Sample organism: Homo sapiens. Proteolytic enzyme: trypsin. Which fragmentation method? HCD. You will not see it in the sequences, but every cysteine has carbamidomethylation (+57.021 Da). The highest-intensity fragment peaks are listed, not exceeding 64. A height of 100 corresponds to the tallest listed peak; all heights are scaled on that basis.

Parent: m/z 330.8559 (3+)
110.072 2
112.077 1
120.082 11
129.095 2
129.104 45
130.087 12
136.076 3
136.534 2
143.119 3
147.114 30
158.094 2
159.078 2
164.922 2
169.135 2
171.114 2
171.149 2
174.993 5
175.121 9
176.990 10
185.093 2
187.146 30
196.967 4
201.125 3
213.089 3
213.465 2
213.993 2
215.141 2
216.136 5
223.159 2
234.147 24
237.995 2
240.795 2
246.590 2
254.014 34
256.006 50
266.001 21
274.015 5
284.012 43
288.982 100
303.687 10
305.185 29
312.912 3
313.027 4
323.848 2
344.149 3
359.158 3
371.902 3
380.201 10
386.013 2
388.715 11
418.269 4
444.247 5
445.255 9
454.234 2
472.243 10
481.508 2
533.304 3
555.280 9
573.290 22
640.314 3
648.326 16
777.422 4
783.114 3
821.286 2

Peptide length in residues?
Length: 9 residues.

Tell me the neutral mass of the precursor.
989.546 Da, which is the difference m/z − 1.00728 multiplied by 3.

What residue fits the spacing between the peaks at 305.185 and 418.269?
Subtraction gives 113.084, which matches the residue mass of leucine or isoleucine (L/I) (113.084).

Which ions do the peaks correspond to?
y1+ (147.114), y2+ (234.147), y3+ (305.185), y4+ (418.269), y5+ (533.304), y6+ (648.326), y7++ (388.715), y8++ (445.255), b2+ (215.141), b5+ (573.290), y1-H2O+ (129.104), y1-NH3+ (130.087), y2-H2O+ (216.136), y4-NH3++ (201.125), y7-NH3++ (380.201), b5-H2O+ (555.280), a2+ (187.146), int. DDL (344.149), int. KDD (359.158), int. LKDD (472.243)

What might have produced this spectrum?
TLKDDLASK (99%)

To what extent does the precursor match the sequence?
Since the calculated m/z is 330.8537, the error works out to +6.6 ppm.

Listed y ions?
y1, y2, y3, y4, y5, y6, y7 and y8.